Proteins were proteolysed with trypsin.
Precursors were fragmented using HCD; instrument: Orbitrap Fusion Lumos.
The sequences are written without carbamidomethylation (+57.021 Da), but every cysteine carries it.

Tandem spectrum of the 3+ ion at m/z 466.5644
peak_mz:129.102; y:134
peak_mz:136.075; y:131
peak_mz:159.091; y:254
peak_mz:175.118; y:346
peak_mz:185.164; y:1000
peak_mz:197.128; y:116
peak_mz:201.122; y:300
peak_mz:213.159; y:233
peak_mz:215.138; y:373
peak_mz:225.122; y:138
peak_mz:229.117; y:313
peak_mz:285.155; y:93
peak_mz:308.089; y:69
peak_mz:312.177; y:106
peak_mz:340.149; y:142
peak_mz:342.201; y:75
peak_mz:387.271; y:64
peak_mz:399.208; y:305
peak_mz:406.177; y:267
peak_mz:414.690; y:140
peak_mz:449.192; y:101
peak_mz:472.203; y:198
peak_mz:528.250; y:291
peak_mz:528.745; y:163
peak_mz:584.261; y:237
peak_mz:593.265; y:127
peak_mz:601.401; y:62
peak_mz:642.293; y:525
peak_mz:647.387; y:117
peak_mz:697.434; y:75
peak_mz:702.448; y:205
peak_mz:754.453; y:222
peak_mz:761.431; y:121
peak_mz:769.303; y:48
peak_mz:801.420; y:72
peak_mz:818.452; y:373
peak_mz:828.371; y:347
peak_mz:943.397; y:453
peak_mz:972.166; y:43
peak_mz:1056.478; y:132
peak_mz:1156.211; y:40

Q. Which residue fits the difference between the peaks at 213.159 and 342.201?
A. Observed difference: 129.042. Matching residue: glutamate (E). Residue mass: 129.043.

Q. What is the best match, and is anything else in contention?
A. IVELDWNESHR
Est. probability: 99%

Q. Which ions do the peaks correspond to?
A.
| m/z | ion |
|---|---|
| 185.164 | a2+ |
| 642.293 | y5+ |
| 943.397 | y7+ |
| 828.371 | y6+ |
| 175.118 | y1+ |
| 229.117 | internal-VE |
| 399.208 | y3+ |
| 201.122 | internal-VE-CO |
| 528.250 | y4+ |
| 406.177 | y6-NH3++ |
| 159.091 | W immonium |
| 584.261 | y9-H2O++ |
| 213.159 | b2+ |
| 472.203 | y7++ |
| 528.745 | y8++ |
| 414.690 | y6++ |
| 1056.478 | y8+ |
| 593.265 | y9++ |
| 312.177 | y2+ |
| 342.201 | b3+ |
Likely interfering peptide: IGNLM(ox)LVR [z=2] - b3+ 285.155, y3+ 387.271, y5+ 647.387, y6+ 761.431, y7+ 818.452